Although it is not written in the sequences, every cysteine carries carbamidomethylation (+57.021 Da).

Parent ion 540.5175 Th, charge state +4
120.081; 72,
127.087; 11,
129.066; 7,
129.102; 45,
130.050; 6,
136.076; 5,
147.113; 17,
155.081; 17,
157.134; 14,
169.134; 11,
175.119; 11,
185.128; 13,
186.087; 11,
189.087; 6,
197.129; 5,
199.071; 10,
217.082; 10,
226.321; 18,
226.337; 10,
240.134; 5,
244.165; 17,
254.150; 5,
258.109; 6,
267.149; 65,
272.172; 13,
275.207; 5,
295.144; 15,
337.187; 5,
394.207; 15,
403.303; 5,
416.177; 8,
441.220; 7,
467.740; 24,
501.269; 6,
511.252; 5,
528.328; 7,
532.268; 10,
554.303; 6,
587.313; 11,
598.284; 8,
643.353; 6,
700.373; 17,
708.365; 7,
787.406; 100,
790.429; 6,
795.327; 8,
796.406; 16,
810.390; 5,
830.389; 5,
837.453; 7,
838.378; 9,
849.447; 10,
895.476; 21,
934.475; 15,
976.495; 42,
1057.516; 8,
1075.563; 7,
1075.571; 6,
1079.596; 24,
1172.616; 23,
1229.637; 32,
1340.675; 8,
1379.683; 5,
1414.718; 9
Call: QETGISEGQGPVGEEEEKKK
Estimated probability: 99%
Also possible: none close
Elemental formula: C89H147N25O37; Calculated mass: 2158.0390 Da; Precursor error: +0.9 ppm; Precursor neutral mass: 2158.041 Da
Explained peaks: y1-18 = 129.102, y8 = 976.495, y11 = 1229.637, y10 = 1172.616, y1 = 147.113, y13 = 1414.718, y12-17 = 1340.675, b4 = 416.177, b6-18 = 598.284, y9 = 1075.563, y6 = 790.429, b2 = 258.109, y2 = 275.207, b5-18 = 511.252, y3 = 403.303
Further peaks fit a co-eluting peptide: FFSGDRGAPK, 2+, precursor 541.28. Ions: y2 = 244.165, b2 = 295.144, y5 = 528.328, y6 = 643.353, y7 = 700.373, y8 = 787.406, y9 = 934.475

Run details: Sample: Rattus norvegicus. Enzymatic digestion was performed using trypsin. These spectra were measured on Orbitrap Exploris 480.